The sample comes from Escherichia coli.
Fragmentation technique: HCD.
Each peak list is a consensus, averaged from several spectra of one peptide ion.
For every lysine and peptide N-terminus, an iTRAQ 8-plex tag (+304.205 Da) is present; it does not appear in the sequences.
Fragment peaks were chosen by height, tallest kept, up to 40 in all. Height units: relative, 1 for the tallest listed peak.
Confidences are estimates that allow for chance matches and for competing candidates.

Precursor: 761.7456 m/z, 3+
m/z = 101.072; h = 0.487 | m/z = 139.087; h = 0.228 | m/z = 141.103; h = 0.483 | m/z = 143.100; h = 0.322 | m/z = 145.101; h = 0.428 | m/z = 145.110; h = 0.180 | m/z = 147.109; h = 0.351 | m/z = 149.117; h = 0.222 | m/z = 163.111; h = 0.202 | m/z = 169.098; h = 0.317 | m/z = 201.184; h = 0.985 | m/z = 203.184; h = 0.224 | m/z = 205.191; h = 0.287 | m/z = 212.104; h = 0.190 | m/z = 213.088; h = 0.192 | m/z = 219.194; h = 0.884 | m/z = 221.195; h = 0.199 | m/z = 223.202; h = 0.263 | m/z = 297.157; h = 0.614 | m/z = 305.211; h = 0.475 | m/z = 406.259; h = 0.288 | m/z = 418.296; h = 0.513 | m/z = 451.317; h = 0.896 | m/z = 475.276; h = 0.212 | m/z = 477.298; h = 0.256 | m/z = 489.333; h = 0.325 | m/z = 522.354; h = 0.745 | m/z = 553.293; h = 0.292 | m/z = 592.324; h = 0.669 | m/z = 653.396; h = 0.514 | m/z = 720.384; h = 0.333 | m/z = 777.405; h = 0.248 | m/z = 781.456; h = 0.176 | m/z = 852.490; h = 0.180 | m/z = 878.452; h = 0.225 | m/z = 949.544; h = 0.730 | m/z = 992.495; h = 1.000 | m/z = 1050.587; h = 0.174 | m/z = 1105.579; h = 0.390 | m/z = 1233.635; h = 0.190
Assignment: TADQGTNIQTPAQMAK
Confidence in the match: very strong
Modifications: only the fixed ones
Calculated monoisotopic mass: 2282.2150 Da
Matched intensity: 60%
Protein: Fumarate reductase iron-sulfur subunit (frdB, P0AC47)
Residues whose order the peaks leave open: none
Peaks accounted for: {"b7": 992.495, "y1": 451.317, "y2": 522.354, "y6": 949.544, "b3": 592.324, "PAQ internal": 297.157, "y3": 653.396, "immonium Q": 101.072, "PA-CO internal": 141.103, "cleaved tag": 305.211, "b8": 1105.579, "b4": 720.384, "PA internal": 169.098, "b1": 406.259, "b2": 477.298, "b5": 777.405, "b6": 878.452, "y6++": 475.276, "b9": 1233.635, "y5": 852.490, "y4": 781.456, "y7": 1050.587}